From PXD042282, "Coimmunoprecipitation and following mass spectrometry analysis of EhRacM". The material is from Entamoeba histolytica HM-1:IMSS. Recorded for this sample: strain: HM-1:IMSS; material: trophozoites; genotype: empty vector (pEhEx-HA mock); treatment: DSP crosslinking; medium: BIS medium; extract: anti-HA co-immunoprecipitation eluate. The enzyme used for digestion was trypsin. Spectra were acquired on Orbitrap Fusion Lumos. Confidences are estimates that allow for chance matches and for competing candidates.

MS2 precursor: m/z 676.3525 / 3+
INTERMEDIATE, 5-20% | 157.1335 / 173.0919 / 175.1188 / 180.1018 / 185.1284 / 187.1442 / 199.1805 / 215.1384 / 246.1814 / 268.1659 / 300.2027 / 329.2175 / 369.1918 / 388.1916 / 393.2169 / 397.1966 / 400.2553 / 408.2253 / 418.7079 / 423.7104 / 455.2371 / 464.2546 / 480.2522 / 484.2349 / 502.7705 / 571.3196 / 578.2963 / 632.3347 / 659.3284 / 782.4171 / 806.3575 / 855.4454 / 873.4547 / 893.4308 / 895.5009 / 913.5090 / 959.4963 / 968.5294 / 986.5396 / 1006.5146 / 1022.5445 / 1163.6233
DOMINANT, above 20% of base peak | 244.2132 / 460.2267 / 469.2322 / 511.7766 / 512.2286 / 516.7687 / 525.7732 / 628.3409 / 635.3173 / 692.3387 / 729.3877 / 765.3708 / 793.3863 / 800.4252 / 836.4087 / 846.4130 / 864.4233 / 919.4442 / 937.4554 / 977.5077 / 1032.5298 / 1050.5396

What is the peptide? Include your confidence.
LM[Oxidation]NHPGVATILATGGNAM[Oxidation]VK
Certainty: almost certain, 99%

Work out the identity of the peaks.
LA-CO internal at 157.1335, AT internal at 173.0919, LA internal at 185.1284, TI-CO internal at 187.1442, TI internal at 215.1384, y2 at 246.1814, y3-CH4SO at 329.2175, y8-H2O++ at 388.1916, y3 at 393.2169, y8++ at 397.1966, y4-CH4SO at 400.2553, b8++ at 418.7079, y9-H2O++ at 423.7104, b9-H2O++ at 460.2267, y4 at 464.2546, b9++ at 469.2322, y10-H2O++ at 480.2522, a4 at 484.2349, b4 at 512.2286, b10-H2O++ at 516.7687, b10++ at 525.7732, y6-CH4SO at 571.3196, y5 at 578.2963, y7-CH4SO at 628.3409, y6 at 635.3173, y7 at 692.3387, y8-CH4SO at 729.3877, b7 at 765.3708, y8 at 793.3863, y9-CH4SO at 800.4252, b8 at 836.4087, y9-H2O at 846.4130, y9 at 864.4233, b9-CH4SO at 873.4547, y10-CH4SO at 913.5090, b9-H2O at 919.4442, b9 at 937.4554, y10-H2O at 959.4963, y10 at 977.5077, b10-CH4SO at 986.5396, a10 at 1022.5445, b10-H2O at 1032.5298, b10 at 1050.5396, b11 at 1163.6233